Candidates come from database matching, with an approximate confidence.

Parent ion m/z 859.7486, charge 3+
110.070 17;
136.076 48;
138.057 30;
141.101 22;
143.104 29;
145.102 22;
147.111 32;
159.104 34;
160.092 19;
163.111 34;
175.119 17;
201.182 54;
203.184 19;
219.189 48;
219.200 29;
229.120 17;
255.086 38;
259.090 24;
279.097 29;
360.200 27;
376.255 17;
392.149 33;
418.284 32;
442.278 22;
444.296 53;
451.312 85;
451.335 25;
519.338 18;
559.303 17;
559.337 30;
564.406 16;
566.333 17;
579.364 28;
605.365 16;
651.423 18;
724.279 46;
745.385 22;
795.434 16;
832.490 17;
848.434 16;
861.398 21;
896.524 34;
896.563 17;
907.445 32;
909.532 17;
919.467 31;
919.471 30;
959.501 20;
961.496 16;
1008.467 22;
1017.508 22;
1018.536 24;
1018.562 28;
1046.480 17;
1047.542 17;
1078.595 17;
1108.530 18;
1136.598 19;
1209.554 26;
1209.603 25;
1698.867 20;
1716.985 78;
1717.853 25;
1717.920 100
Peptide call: no confident match

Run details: The origin of the sample is Arachis hypogaea. Protease used: trypsin. These spectra were measured on TripleTOF 5600.